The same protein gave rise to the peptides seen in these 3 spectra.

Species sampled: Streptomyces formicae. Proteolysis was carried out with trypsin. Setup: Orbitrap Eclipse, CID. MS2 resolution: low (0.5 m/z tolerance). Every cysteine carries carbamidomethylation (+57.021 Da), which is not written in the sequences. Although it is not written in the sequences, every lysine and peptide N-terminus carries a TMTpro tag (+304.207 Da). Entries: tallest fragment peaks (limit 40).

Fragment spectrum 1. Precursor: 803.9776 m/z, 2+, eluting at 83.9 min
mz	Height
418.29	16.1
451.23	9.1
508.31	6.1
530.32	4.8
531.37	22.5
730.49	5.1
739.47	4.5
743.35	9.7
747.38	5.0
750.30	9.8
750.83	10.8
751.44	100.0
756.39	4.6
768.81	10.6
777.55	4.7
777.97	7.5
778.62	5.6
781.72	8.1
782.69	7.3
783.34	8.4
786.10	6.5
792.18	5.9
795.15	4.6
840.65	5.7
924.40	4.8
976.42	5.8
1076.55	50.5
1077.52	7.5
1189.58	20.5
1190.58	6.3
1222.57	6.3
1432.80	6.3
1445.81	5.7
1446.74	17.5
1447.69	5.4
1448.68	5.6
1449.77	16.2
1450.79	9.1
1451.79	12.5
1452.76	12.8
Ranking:
1) LLPQYTGLIER - near certain
Marked peaks: 530.32 [y4], 1076.55 [y9], 1189.58 [y10], 418.29 [b1], 531.37 [b2], 756.39 [b4], 1432.80 [b10], 739.47 [b4-NH3], 795.15 [prec-H2O++]

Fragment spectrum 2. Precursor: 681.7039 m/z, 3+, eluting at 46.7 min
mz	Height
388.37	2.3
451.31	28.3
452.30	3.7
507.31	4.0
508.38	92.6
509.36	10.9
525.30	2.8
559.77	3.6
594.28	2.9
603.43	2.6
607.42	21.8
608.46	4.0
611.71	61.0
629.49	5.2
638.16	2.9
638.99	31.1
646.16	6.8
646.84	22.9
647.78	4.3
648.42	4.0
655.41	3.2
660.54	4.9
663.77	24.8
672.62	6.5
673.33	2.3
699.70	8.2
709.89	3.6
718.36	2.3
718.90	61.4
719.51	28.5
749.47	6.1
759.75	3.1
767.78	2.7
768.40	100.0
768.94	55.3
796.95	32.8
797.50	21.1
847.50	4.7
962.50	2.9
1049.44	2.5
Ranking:
1) AASNAGADSSSAAAVGK - near certain
Marked peaks: 451.31 [y1], 508.38 [y2], 607.42 [y3], 749.47 [y5], 648.42 [b4], 719.51 [b5], 847.50 [b7], 962.50 [b8], 1049.44 [b9], 525.30 [b9++], 718.90 [b14++], 768.40 [b15++], 796.95 [b16++], 660.54 [y4-H2O], 559.77 [b10-H2O++], 603.43 [b11-H2O++], 638.99 [b12-H2O++], 709.89 [b14-H2O++], 452.30 [y1 iso1], 509.36 [y2 iso1], 608.46 [y3 iso1]

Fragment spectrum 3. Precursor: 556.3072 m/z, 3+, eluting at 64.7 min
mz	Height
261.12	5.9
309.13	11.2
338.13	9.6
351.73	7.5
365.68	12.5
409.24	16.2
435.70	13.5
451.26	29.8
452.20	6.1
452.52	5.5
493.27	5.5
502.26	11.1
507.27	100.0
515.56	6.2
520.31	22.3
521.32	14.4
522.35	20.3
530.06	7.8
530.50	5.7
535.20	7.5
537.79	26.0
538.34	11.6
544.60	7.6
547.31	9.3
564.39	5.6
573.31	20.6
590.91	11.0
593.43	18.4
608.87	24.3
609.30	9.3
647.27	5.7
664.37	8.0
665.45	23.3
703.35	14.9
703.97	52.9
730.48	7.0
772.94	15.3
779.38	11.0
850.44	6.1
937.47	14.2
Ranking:
1) SQPLSADAAAIYR - near certain
Marked peaks: 338.13 [y2], 451.26 [y3], 522.35 [y4], 593.43 [y5], 664.37 [y6], 779.38 [y7], 850.44 [y8], 937.47 [y9], 520.31 [b2], 730.48 [b4], 365.68 [b4++], 409.24 [b5++], 537.79 [b8++], 573.31 [b9++], 608.87 [b10++], 665.45 [b11++], 493.27 [b7-H2O++], 564.39 [b9-H2O++], 502.26 [b2-H2O or b7++], 452.20 [y3 iso1]

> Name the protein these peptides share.
Putative secreted protein (KY5_2805, A0A291Q8M6).

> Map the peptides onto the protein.
SQPLSADAAAIYR (121-133), AASNAGADSSSAAAVGK (174-190), LLPQYTGLIER (194-204).

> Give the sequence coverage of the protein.
41 out of 505 residues (8%).